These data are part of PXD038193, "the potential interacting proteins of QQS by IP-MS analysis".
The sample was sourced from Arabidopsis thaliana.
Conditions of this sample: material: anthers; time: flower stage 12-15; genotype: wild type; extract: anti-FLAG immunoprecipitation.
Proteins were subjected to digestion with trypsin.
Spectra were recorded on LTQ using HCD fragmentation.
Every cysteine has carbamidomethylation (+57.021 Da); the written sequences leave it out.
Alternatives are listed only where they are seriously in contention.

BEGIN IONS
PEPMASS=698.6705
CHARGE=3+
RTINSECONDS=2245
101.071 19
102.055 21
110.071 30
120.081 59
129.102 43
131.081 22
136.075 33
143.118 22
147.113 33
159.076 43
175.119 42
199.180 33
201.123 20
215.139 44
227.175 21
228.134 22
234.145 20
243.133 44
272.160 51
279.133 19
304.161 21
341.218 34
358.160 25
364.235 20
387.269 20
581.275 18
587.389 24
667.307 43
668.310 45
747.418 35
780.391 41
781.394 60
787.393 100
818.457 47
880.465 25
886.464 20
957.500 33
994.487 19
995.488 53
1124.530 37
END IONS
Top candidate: LIHFSGCEM(ox)GQACSIVLR
ID confidence: 90%
Next best: none in contention
Formula: C88H144N26O27S3 | Theoretical neutral mass: 2092.9856 Da | Bond coverage: 7 of 17 | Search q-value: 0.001 | Organism: Arabidopsis thaliana | Observed mass: 2092.990 Da | Order taken from the database: F4-Q11, S14-I15, V16-L17
Matched peaks: [(101.07, "Imm-Q"), (102.06, "Imm-E"), (110.07, "Imm-H"), (120.08, "Imm-F"), (175.12, "y1"), (199.18, "a2"), (227.18, "b2"), (364.24, "b3"), (387.27, "y3"), (587.39, "y5"), (747.42, "y6"), (818.46, "y7")]
Further peaks fit a co-eluting peptide: SALEDVISSCVSK (2+), giving y1 147.11, b2 159.08, y2 234.15, b3 272.16, y6 667.31, y7 780.39, y9 994.49